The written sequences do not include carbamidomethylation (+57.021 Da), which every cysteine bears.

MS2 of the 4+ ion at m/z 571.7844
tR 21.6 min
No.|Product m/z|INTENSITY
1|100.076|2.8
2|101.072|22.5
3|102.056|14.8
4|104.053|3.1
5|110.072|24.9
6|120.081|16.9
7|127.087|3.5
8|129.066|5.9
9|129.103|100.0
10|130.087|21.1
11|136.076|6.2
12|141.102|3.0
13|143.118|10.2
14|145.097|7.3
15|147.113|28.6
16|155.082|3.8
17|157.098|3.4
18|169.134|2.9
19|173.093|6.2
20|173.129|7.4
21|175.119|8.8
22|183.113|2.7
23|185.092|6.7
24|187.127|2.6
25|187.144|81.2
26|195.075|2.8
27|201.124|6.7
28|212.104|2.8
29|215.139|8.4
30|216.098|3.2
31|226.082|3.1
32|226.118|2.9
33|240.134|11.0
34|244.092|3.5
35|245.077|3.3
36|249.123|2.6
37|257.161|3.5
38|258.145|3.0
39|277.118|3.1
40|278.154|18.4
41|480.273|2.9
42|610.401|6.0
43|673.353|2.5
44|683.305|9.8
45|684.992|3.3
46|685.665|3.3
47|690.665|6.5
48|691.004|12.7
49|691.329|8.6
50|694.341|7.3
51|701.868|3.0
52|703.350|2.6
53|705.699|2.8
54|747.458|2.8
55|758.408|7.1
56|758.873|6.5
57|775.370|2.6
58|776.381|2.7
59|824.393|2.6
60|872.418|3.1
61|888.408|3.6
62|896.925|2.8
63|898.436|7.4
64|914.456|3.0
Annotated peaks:
- 147.113: y1
- 278.154: y2
- 683.305: y5
- 898.436: y7
- 690.665: y16(3+)
- 215.139: b2
- 129.103: y1-H2O
- 130.087: y1-NH3
- 776.381: y12-H2O(2+)
- 187.144: a2
- 102.056: E immonium
- 104.053: M immonium
- 120.081: F immonium
- 691.004: y16(3+) M+1
Rank 1: TLNEEKRKEEESKFEEMK
Conf.: 90%
Molecular formula: C96H158N26O36S
Precursor mass error: +1.4 ppm
Matched intensity: 56%
Cleavages seen: 5 of 17
Source protein: Nucleobindin-2 (NUCB2, P80303)
Location: 194-211

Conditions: The sample was sourced from Homo sapiens. Sample conditions: material: peripheral blood mononuclear cells; treatment: inflammatory stimulation; extract: cytoplasmic protein fraction; method: Q Exactive, shotgun LC-MS/MS. The enzyme used for digestion was trypsin. Spectra were acquired by HCD fragmentation.